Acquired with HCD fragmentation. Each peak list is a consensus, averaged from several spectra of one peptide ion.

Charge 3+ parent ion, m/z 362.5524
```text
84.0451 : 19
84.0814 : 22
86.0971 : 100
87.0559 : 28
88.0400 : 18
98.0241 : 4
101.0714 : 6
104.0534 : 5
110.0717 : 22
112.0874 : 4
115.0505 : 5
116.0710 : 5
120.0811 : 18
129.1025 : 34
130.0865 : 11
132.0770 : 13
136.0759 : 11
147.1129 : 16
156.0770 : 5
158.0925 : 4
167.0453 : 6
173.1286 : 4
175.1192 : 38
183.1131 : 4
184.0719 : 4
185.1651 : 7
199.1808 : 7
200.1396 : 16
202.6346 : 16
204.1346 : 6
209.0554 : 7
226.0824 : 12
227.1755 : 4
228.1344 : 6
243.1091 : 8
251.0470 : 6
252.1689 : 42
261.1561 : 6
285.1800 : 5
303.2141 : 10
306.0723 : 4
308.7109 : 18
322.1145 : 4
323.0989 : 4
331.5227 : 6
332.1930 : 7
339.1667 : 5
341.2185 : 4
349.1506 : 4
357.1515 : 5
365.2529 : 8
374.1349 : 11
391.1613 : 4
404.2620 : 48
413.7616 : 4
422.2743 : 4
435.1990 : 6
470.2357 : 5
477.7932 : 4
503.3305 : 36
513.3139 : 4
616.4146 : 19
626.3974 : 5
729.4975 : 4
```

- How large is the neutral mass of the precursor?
  Subtract 1.00728 from the m/z and multiply the result by 3: 1084.635 Da.

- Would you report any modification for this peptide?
  No, none to report.

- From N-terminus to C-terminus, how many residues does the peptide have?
  9 amino acid residues.

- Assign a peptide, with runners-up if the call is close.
  NQNLLVTKR (99%)

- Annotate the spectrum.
  - y1, 175.1192
- y2, 303.2141
- y3, 404.2620
- y3^2, 202.6346
- y4, 503.3305
- y4^2, 252.1689
- y5, 616.4146
- y5^2, 308.7109
- y6, 729.4975
- y6^2, 365.2529
- y7^2, 422.2743
- b2, 243.1091
- b3, 357.1515
- b4, 470.2357
- y1-17, 158.0925
- y7-17^2, 413.7616
- y8-17^2, 477.7932
- b2-17, 226.0824
- a1, 87.0559
- internal LL-28, 199.1808
- internal NL-28, 200.1396
- internal LL, 227.1755
- internal NL, 228.1344
- internal NLL, 341.2185
- immonium Q-17, 84.0451
- immonium K-17, 84.0814
- immonium L/I, 86.0971
- immonium Q, 101.0714
- immonium R-17, 112.0874

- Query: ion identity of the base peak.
  The identity of the m/z 86.0971 peak is immonium L/I: the immonium ion of leucine or isoleucine.

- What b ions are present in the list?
  b2, b3 and b4.

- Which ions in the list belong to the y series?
  y1, y2, y3, y4, y5, y6 and y7.

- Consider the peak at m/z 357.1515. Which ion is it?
  The ion observed at m/z 357.1515 is b3. It represents the first 3 residues (NQN), charge 1+.